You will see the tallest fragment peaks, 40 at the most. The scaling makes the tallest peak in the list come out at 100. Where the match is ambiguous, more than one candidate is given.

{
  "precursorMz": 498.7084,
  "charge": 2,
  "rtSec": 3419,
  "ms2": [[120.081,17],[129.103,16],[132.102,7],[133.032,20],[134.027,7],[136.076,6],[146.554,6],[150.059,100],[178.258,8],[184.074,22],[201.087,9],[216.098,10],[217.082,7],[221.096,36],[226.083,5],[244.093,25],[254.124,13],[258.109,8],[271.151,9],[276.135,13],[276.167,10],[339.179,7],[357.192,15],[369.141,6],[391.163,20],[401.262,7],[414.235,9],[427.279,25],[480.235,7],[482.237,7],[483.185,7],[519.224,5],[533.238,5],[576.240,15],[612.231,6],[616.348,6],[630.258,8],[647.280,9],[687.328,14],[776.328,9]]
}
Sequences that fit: {"NEFQGAEAM": "99%"}
Modifications: none
Formula: C41H61N11O16S
Monoisotopic mass: 995.4018 Da
Intensity explained: 54%
Species: Homo sapiens
Precursor neutral mass: 995.402 Da
Stretches of unproven order: N1-E2
Assigned peaks:
  120.081 F immonium
  150.059 y1
  201.087 AE internal
  216.098 a2
  221.096 y2
  226.083 b2-H2O
  244.093 b2
  258.109 GAE internal
  276.135 FQ internal
  391.163 b3
  519.224 b4
  576.240 b5
  630.258 b6-NH3
  647.280 b6
  776.328 b7

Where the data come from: The sample analysed here came from Homo sapiens. The sample: clinical group: acute myeloid leukemia; extract: HLA-bound peptides (immunoprecipitation). Peptides analyzed as is, no protease digest. Frag. method: HCD.